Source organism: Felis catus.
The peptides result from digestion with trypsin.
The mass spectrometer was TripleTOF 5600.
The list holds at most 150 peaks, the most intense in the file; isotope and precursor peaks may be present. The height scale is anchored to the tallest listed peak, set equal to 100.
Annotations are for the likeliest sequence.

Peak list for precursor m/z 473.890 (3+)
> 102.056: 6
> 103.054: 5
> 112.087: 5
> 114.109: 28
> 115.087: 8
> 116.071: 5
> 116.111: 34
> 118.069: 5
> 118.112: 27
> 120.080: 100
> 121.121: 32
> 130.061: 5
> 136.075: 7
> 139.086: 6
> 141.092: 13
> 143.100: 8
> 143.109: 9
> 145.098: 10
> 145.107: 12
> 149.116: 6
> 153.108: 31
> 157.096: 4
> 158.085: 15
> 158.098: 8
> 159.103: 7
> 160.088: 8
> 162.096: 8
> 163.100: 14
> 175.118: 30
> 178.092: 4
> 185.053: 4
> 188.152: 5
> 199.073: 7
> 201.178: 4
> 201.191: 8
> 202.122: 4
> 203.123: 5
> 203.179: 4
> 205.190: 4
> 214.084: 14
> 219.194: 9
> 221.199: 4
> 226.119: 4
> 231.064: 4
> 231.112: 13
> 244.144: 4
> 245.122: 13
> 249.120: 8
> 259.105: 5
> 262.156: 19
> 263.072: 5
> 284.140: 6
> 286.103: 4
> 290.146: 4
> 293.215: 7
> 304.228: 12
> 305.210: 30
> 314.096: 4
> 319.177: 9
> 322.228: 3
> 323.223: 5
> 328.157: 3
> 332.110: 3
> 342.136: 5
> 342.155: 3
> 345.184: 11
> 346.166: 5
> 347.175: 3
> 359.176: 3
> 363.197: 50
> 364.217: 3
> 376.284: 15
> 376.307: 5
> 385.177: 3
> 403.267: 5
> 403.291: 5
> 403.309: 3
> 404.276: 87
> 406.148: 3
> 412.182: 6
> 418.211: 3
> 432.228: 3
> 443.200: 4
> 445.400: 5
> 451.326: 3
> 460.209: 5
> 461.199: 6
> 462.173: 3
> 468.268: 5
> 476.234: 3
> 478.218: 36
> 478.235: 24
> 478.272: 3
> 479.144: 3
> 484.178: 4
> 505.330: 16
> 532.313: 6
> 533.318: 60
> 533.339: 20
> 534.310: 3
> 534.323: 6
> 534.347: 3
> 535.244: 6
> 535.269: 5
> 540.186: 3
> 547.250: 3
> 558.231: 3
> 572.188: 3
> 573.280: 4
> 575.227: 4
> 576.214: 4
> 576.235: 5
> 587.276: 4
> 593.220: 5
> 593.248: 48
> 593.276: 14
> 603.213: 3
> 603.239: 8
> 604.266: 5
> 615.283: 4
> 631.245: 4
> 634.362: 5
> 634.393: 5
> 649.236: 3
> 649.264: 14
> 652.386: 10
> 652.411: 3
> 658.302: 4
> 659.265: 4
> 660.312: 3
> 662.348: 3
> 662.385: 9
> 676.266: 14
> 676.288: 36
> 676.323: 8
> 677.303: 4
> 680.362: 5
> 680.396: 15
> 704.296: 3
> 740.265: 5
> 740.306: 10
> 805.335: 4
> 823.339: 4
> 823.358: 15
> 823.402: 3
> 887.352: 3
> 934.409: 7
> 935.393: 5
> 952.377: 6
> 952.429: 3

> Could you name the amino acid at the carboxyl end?
R, that is, arginine.

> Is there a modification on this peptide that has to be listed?
Yes. Modification(s): an iTRAQ 8-plex tag on the N-terminus and oxidation on M4.

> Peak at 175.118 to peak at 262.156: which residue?
A difference of 87.038 is observed; it matches serine (S), residue mass 87.032.

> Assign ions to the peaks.
imm E	102.056
imm R-NH3	112.087
reporter	114.109
reporter	116.111
reporter	118.112
reporter	121.121
y1	175.118
y2-NH3	245.122
y2	262.156
cleaved tag	305.210
internal-DDT-H2O	314.096
internal-DDT	332.110
y3-H2O	345.184
y3-NH3	346.166
y3	363.197
a1	376.284
b1	404.276
y4-H2O	460.209
y4-NH3	461.199
y4	478.218
internal-M(+15.99)DDT	479.144
a2	505.330
b2	533.318
b2 M+1	534.323
y5-H2O	575.227
y5-NH3	576.235
y5	593.248
a3	652.386
b3-H2O	662.385
y6-CH4SO	676.288
b3	680.396
y7-CH4SO	823.358
y7	887.352

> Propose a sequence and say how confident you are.
(+304.21)-VEFM(+15.99)DDTSR, 99%

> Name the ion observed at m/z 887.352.
m/z: 887.352 | Ion: y7 | Description: the last 7 residues (FMDDTSR), charge 1+